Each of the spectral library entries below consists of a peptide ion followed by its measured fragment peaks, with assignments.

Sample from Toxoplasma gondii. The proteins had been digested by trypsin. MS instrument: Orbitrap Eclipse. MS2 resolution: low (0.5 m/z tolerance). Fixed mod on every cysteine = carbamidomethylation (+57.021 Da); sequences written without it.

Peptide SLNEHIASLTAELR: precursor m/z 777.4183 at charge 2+
(110.0, 1583) (imm(H))
(120.1, 620)
(129.1, 621)
(169.2, 1154)
(173.1, 1191) (a2)
(175.1, 1207) (y1)
(197.1, 595)
(201.1, 784) (b2)
(223.1, 589)
(229.1, 659)
(244.1, 697)
(267.1, 876)
(286.1, 674)
(288.2, 1589) (y2)
(289.2, 662)
(315.2, 1339) (b3)
(316.2, 833)
(381.3, 890)
(387.0, 685)
(444.2, 761) (b4)
(480.0, 887)
(494.3, 763)
(553.3, 2842) (a5)
(554.3, 953)
(556.0, 3818) (y10^2)
(574.3, 1071)
(581.4, 3608) (b5)
(582.4, 811) (b5 13C)
(589.4, 976) (y5)
(620.5, 594) (y11^2)
(630.8, 1333)
(631.6, 739)
(666.4, 937) (a6)
(668.8, 624)
(675.4, 630)
(676.5, 720) (b6-18)
(677.6, 1731) (y12^2)
(694.4, 2680) (b6)
(695.4, 1070) (b6 13C)
(701.5, 629)
(702.6, 928) (y6)
(726.5, 704)
(739.5, 833)
(762.5, 2961)
(763.4, 1661)
(765.4, 1184) (b7)
(768.8, 3310) (precursor-18^2)
(789.6, 2954) (y7)
(790.5, 910) (y7 13C)
(829.4, 779)
(830.7, 726)
(860.6, 9999) (y8)
(861.6, 4924) (y8 13C)
(862.7, 596)
(943.6, 615)
(958.5, 2243)
(959.6, 1437)
(973.6, 5634) (y9)
(974.7, 2469) (y9 13C)
(983.8, 725)
(1110.7, 2683) (y10)
(1111.8, 914) (y10 13C)
(1239.8, 709) (y11)
(1266.7, 972) (b12)
Chance of being right: 99%

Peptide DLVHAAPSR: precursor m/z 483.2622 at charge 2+
(84.1, 784)
(86.0, 873) (imm(L/I))
(110.1, 4099) (imm(H))
(129.2, 511)
(130.2, 402)
(136.1, 340)
(141.1, 343)
(147.1, 620)
(171.1, 857)
(175.2, 1534) (y1)
(185.2, 370)
(196.1, 551)
(201.1, 2588) (a2)
(202.1, 335)
(209.2, 1049)
(220.1, 355)
(225.0, 323)
(229.1, 1852) (b2)
(230.1, 460)
(234.1, 343)
(237.2, 948)
(280.1, 370)
(303.2, 871)
(304.3, 500)
(310.5, 353)
(319.8, 9999) (y6^2)
(331.2, 1098)
(341.2, 326) (y3-18)
(342.2, 662) (y3-17)
(344.8, 573)
(359.3, 857) (y3)
(360.4, 328)
(369.4, 1664) (y7^2)
(370.3, 372)
(430.3, 2644) (y4)
(431.2, 840) (y4 13C)
(437.3, 534) (a4)
(465.3, 1098) (b4)
(466.3, 381) (b4 13C)
(473.7, 520)
(474.5, 438)
(499.4, 481)
(501.4, 6796) (y5)
(502.3, 1540) (y5 13C)
(536.4, 402) (b5)
(542.9, 792)
(607.5, 450) (b6)
(621.3, 429) (y6-17)
(624.4, 936)
(625.4, 325)
(638.4, 4982) (y6)
(639.4, 1664) (y6 13C)
(674.5, 711)
(688.4, 737)
(689.5, 424)
(690.5, 340)
(737.5, 887) (y7)
(738.5, 443) (y7 13C)
(760.5, 454)
(761.5, 432)
(778.4, 384)
(860.5, 413)
(904.4, 659)
(905.4, 388)
Chance of being right: 99%

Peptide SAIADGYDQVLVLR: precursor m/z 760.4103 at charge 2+
(120.1, 1778)
(129.1, 2905)
(130.1, 1526)
(131.0, 1742) (a2)
(136.1, 7265) (imm(Y))
(157.1, 2081) (y1-18)
(159.1, 2724) (b2)
(175.2, 4138) (y1)
(185.1, 2002)
(200.1, 1511)
(201.1, 1644)
(212.1, 1546)
(228.2, 1506)
(232.1, 1753)
(272.2, 6054) (b3)
(283.2, 2602)
(288.2, 3737) (y2)
(292.2, 2893)
(343.3, 3205) (b4)
(372.2, 1872)
(387.2, 3430) (y3)
(390.3, 2326)
(401.5, 1606)
(429.2, 7118)
(500.3, 7758) (y4)
(503.3, 1503) (y8^2)
(506.5, 2326)
(520.3, 1673)
(528.3, 3217)
(529.3, 2286)
(570.5, 1678)
(571.4, 2505)
(576.5, 3359)
(599.5, 1705) (y5)
(600.5, 3071)
(602.6, 3672)
(603.4, 5146)
(660.5, 1678) (b7-18)
(663.3, 3110)
(704.6, 1579)
(720.1, 1698)
(727.6, 3930) (y6)
(728.6, 2922)
(754.4, 2085)
(777.3, 1905)
(783.0, 1833)
(792.5, 1725)
(841.7, 2600)
(842.6, 5580) (y7)
(843.7, 1843) (y7 13C)
(863.5, 2846)
(873.8, 1576)
(933.1, 1811)
(950.5, 2890)
(951.5, 2484)
(1005.7, 2156) (y8)
(1008.0, 1786)
(1051.7, 3374)
(1062.7, 9784) (y9)
(1063.8, 3923) (y9 13C)
(1177.7, 9042) (y10)
(1178.7, 5864) (y10 13C)
(1248.8, 9999) (y11)
(1249.8, 5751) (y11 13C)
Chance of being right: 99%

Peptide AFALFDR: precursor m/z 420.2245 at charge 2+
(70.2, 1216)
(72.1, 1284)
(74.1, 1355)
(84.0, 1828)
(86.0, 7304) (imm(L/I))
(101.1, 1111)
(102.0, 1017)
(112.0, 712)
(120.1, 9999) (imm(F))
(121.1, 795)
(129.0, 995)
(130.1, 927)
(136.1, 2595)
(145.1, 2795)
(155.0, 891)
(157.1, 1219) (y1-18)
(158.1, 899)
(173.1, 1660)
(175.1, 3369) (y1)
(176.2, 731)
(177.0, 707)
(185.2, 2070)
(191.2, 6371) (a2)
(197.2, 1193)
(215.2, 987)
(219.1, 2649) (b2)
(235.1, 825)
(263.0, 909)
(272.1, 1484) (b3-18 or y2-18)
(286.2, 737)
(290.2, 1294) (y2 or b3)
(315.5, 860)
(322.4, 1186)
(345.2, 760)
(349.2, 1050)
(351.3, 935)
(356.0, 981)
(369.3, 1230)
(386.2, 1833)
(390.3, 1063)
(401.0, 871)
(402.5, 932)
(422.6, 800)
(423.2, 732)
(434.8, 811)
(437.3, 1706) (y3)
(438.2, 1182)
(451.3, 1384)
(475.4, 1243)
(476.2, 712)
(484.6, 823)
(485.4, 1452)
(500.2, 707)
(504.0, 1041)
(531.3, 1586)
(533.5, 1255)
(534.3, 744)
(539.5, 923)
(550.3, 1781) (y4 or b5)
(551.3, 934)
(621.4, 5541) (y5)
(622.4, 3112)
(628.4, 1866)
(768.4, 769) (y6)
Chance of being right: 99%

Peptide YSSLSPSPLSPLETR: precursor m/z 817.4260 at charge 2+
(110.1, 1406)
(120.1, 1442)
(129.1, 1380)
(136.0, 2159)
(157.1, 1315)
(159.1, 1339)
(169.0, 1154)
(173.2, 1146)
(175.2, 1758) (y1)
(187.2, 1107)
(199.2, 1407)
(243.2, 1157)
(272.1, 1175)
(276.2, 1317) (y2)
(301.2, 1133)
(320.1, 3095) (b3-18)
(357.8, 1999)
(402.3, 1437)
(433.1, 1042)
(451.2, 1362)
(540.3, 1041)
(567.0, 1199)
(583.4, 1467)
(615.3, 2512) (y5)
(624.5, 1881)
(657.7, 1555)
(659.7, 1093)
(664.5, 1092)
(668.4, 1537)
(673.7, 1213)
(682.7, 1339)
(702.4, 1189) (y6)
(703.6, 1105)
(720.4, 1175)
(756.2, 1355)
(764.6, 1086)
(765.5, 2254)
(773.8, 1054)
(778.1, 1361)
(785.7, 1143)
(801.5, 1089) (b8-18)
(808.9, 2275)
(811.9, 2046)
(852.6, 1044)
(885.4, 1498)
(912.6, 3044) (y8)
(913.7, 1282) (y8 13C)
(915.5, 1084)
(930.5, 1228)
(948.4, 1197)
(953.3, 1698)
(983.3, 1277)
(995.8, 1289)
(999.7, 2683) (y9)
(1000.8, 1658) (y9 13C)
(1001.8, 2153)
(1005.7, 1174)
(1009.5, 1224)
(1048.5, 1217)
(1096.7, 9999) (y10)
(1097.7, 5112) (y10 13C)
(1183.8, 3510) (y11)
(1184.8, 2289) (y11 13C)
(1234.9, 1428)
Chance of being right: 99%